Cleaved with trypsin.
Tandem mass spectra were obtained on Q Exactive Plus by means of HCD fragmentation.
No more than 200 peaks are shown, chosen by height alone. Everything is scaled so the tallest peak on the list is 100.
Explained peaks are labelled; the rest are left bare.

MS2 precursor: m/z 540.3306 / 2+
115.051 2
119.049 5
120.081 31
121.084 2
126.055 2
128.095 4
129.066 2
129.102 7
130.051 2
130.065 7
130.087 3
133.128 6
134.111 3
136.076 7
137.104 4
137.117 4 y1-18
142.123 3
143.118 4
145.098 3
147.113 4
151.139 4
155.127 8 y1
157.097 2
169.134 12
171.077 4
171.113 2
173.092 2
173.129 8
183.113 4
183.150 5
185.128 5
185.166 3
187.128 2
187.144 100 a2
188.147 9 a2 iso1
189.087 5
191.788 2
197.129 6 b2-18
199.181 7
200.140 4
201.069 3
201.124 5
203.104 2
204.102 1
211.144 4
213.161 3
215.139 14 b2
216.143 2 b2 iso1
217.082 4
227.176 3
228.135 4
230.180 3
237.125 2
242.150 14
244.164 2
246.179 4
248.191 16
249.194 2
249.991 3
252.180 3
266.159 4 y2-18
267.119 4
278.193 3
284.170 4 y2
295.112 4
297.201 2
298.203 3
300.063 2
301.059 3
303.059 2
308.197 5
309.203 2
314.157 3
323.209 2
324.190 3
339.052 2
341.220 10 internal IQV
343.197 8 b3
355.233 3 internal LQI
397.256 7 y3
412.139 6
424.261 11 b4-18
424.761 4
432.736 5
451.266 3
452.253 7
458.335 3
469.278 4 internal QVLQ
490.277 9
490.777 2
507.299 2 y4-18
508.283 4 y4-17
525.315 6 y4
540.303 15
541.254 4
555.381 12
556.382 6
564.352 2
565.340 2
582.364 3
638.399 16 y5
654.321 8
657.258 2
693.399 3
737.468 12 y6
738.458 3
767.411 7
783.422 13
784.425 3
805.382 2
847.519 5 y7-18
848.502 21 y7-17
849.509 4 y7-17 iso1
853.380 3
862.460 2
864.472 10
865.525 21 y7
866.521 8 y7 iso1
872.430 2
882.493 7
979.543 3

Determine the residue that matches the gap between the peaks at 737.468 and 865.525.
They sit 128.057 apart, and that matches glutamine (Q) (residue mass 128.059).

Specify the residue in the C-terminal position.
Residue: lysine (K).

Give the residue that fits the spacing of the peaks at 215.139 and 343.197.
Difference 128.058, in line with glutamine (Q) (residue mass 128.059).

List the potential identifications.
  TIQVLQIEK(+8) - 0.99

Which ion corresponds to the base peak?
The peak at m/z 187.144 belongs to a2, i.e. the first 2 residues (TI), charge 1+, minus CO.

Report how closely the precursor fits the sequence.
Using the theoretical m/z of 540.3312, one obtains an error of -1.0 ppm.